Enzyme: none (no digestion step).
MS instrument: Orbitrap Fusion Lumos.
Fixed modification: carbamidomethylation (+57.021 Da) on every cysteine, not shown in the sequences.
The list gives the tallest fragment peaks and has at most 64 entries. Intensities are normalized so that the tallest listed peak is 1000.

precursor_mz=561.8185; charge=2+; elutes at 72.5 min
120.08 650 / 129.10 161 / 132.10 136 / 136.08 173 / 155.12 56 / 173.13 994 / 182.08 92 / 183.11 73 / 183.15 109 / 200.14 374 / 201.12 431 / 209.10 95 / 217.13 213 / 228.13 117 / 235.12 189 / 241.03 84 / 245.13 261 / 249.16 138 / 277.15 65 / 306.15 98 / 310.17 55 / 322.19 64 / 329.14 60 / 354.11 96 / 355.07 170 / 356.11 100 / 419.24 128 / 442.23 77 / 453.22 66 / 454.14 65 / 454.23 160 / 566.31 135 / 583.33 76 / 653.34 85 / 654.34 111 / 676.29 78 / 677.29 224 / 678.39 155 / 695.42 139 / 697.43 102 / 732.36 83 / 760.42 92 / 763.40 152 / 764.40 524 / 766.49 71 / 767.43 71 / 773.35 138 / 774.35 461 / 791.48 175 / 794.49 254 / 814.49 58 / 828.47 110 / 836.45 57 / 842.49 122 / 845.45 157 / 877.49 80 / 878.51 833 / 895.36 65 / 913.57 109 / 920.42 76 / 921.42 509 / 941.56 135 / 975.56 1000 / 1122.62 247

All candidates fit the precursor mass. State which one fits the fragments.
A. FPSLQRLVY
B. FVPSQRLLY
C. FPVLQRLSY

Choice A, FPSLQRLVY. b and y ions matched to peaks: 8 for A, 4 for B and 5 for C.

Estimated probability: 99%
Fragment matches: Imm-F 120.08 | Imm-Y 136.08 | y1 182.08 | a2 217.13 | b2 245.13 | y5 678.39 | int. PSLQRL 695.42 | y6 791.48 | a7 814.49 | b7 842.49 | y7 878.51 | b8 941.56 | y8 975.56 | precursor 1122.62